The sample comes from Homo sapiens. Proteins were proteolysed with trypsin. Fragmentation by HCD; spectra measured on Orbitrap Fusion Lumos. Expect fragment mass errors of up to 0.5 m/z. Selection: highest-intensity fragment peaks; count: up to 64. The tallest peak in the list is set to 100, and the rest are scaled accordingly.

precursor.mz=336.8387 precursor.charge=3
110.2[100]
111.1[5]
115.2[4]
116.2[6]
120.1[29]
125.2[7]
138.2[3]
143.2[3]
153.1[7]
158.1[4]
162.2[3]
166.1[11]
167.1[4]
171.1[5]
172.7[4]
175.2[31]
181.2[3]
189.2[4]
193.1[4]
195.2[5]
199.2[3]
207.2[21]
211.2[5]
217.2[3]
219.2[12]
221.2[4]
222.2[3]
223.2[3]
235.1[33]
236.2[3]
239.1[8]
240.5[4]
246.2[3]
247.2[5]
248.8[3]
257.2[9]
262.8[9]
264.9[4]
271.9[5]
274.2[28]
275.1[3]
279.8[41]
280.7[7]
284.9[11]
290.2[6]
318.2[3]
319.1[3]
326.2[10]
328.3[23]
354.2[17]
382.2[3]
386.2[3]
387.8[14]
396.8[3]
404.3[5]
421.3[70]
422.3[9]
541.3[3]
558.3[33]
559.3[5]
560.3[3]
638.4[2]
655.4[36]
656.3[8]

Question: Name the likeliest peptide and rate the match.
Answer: (fo)-STHPHFVR
Estimated confidence: very likely

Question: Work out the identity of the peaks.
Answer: 175.2 is y(1), 274.2 is y(2), 421.3 is y(3), 558.3 is y(4), 279.8 is y(4)++, 655.4 is y(5), 328.3 is y(5)++, 219.2 is y(5)+++, 396.8 is y(6)++, 354.2 is b(3), 158.1 is y(1)-NH3, 257.2 is y(2)-NH3, 404.3 is y(3)-NH3, 189.2 is a(2), 326.2 is a(3), 110.2 is immonium H, 120.1 is immonium F, 422.3 is y(3) isotope, 559.3 is y(4) isotope, 656.3 is y(5) isotope

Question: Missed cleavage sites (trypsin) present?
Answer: None present.